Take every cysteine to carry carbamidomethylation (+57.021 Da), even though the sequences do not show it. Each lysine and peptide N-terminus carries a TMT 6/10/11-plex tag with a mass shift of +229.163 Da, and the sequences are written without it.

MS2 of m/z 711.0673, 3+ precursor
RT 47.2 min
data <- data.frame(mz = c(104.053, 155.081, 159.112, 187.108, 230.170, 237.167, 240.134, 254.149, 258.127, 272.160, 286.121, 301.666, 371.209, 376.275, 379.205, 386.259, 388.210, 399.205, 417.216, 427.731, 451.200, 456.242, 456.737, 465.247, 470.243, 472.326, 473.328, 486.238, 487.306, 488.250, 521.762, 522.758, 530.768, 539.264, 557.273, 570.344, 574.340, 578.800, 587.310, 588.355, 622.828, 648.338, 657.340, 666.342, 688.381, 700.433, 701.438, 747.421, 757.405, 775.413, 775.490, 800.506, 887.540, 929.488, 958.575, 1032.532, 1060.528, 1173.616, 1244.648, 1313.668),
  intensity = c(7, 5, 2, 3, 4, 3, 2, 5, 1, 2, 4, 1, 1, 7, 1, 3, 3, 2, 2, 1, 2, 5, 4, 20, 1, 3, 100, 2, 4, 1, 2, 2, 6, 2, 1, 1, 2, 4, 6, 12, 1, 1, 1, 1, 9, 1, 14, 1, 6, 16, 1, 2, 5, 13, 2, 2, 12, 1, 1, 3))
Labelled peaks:
y1+: 376.28
y2+: 473.33
y2++: 237.17
y3+: 588.36
y4+: 701.44
y5+: 800.51
y6+: 887.54
y7+: 958.58
b2+: 386.26
b3+: 487.31
b4+: 574.34
b5+: 688.38
b6+: 775.41
b8+: 929.49
b9+: 1060.53
b10+: 1173.62
b11+: 1244.65
y3-H2O+: 570.34
b6-H2O+: 757.41
b12-H2O+: 1313.67
a6+: 747.42
a9+: 1032.53
PG internal: 155.08
SV-CO internal: 159.11
SV internal: 187.11
LAS-H2O internal: 254.15
LAS internal: 272.16
PGM internal: 286.12
PGML internal: 399.21
PGMLA internal: 470.24
PGMLAS internal: 557.27
immonium M: 104.05
intact tag: 230.17
Peptide call: GVTSNSPGMLASVIDPK
Probability: 0.99
PTMs: only the fixed ones
Chemical formula: C87[13C]8H161N21[15N]2O29S
Calculated monoisotopic mass: 2130.1760 Da
Bond coverage: 14 of 16
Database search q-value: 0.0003
Observed mass: 2130.180 Da
Stretches of unproven order: G1-V2, P7-G8

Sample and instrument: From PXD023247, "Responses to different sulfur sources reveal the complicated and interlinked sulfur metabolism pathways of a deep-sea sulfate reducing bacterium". Taxon: Oceanidesulfovibrio marinus. Sample conditions: run type: fraction series; strain: CS1; material: cells. The digestion used trypsin. Which instrument and fragmentation? Q Exactive Plus and HCD.